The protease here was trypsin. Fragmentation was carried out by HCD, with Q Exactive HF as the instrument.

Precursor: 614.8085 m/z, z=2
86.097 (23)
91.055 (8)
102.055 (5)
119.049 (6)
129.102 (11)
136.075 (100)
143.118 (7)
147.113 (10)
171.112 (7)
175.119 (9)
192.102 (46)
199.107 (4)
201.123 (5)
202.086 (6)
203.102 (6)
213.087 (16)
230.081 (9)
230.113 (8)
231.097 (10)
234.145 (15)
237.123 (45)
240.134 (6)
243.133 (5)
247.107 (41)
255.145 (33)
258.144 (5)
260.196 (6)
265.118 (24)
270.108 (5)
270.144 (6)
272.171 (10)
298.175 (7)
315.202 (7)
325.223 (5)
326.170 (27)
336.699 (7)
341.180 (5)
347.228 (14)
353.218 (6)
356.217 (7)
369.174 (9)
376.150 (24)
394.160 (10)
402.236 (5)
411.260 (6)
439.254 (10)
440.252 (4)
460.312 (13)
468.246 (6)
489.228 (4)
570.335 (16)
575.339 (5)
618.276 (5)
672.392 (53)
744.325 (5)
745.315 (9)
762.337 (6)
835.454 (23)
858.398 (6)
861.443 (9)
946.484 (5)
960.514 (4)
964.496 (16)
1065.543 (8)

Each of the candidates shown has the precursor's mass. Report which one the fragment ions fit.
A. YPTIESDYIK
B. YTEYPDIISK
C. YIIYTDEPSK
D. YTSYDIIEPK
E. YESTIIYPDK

Best fit: B
How many b and y ions does each candidate match? 3 for A, 12 for B, 3 for C, 4 for D and 2 for E.

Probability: 99%
Interpreted peaks:
ion	m/z
y1	147.113
y2	234.145
y3	347.228
y4	460.312
y5	575.339
y6	672.392
y6^2	336.699
y7	835.454
y8	964.496
y9	1065.543
b2	265.118
b3	394.160
y1-18	129.102
y8-18	946.484
b2-18	247.107
b3-18	376.150
a2	237.123
internal IS	201.123
internal TE-28	203.102
internal PD	213.087
internal TE	231.097
internal PDI	326.170
internal PDII	439.254
imm L/I	86.097
imm E	102.055
imm Y	136.075